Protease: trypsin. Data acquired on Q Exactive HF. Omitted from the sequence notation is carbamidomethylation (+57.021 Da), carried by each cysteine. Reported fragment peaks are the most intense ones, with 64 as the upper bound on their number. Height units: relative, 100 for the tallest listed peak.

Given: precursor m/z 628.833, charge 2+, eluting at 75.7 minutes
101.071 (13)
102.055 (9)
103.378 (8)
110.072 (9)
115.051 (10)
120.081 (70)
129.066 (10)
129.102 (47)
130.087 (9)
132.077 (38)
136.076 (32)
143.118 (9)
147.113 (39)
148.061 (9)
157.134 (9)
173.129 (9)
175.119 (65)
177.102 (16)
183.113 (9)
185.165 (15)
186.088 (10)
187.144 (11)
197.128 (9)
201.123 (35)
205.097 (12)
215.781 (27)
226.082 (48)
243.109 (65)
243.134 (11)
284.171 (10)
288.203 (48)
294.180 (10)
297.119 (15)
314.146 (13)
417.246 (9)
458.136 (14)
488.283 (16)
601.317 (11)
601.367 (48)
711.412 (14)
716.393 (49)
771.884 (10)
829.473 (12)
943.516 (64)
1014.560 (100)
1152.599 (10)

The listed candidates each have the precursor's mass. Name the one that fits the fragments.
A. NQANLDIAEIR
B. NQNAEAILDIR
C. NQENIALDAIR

A, sequence NQANLDIAEIR. Matched fragment ions of the b and y series: 11 for A, 5 for B and 5 for C.

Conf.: fairly high
What each peak is: {"175.119": "y1", "288.203": "y2", "417.246": "y3", "488.283": "y4", "601.367": "y5", "716.393": "y6", "829.473": "y7", "943.516": "y8", "1014.560": "y9", "243.109": "b2", "314.146": "b3", "226.082": "b2-NH3", "297.119": "b3-NH3", "186.088": "internal AN", "243.134": "internal EI", "101.071": "immonium Q", "102.055": "immonium E"}